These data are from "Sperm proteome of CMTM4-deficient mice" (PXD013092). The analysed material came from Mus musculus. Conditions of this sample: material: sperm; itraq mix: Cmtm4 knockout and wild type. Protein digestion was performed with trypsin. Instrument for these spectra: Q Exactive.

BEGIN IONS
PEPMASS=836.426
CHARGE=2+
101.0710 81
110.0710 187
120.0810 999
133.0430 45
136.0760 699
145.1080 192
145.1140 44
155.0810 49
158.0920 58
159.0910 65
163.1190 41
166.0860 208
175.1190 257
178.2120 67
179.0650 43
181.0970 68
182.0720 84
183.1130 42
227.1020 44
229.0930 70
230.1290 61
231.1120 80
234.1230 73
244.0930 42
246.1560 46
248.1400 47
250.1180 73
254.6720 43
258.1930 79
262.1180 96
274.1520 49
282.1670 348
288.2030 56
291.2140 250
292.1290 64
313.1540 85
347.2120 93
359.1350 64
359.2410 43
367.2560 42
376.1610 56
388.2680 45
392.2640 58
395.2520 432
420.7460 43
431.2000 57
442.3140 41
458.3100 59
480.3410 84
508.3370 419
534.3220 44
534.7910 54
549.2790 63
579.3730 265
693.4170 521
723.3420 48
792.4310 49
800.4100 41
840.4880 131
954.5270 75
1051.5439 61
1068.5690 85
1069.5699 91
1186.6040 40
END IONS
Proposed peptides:
1) (+144.10)-HILANFNNYQFF (0.99)
Mods: an iTRAQ 4-plex tag on the N-terminus
Formula: C78[13C]3H110N19[15N]O19
Intensity explained: 69%
Backbone bonds with an ion: 10 of 11
Observed mass: 1670.837 Da
Cleavage: one end was not made by the enzyme
Stretches of unproven order: Y9-Q10
Explained peaks: 101.0710 is immonium Q | 110.0710 is immonium H | 120.0810 is immonium F | 136.0760 is immonium Y | 145.1080 is whole tag | 166.0860 is y1 | 229.0930 is NN internal | 234.1230 is NF-28 internal | 262.1180 is NF internal | 282.1670 is b1 | 292.1290 is YQ internal | 313.1540 is y2 | 367.2560 is a2 | 376.1610 is NFN internal | 395.2520 is b2 | 420.7460 is b6(2+) | 480.3410 is a3 | 508.3370 is b3 | 534.7910 is b8(2+) | 579.3730 is b4 | 693.4170 is b5 | 840.4880 is b6 | 954.5270 is b7 | 1051.5439 is b8-17 | 1068.5690 is b8 | 1069.5699 is b8 M+1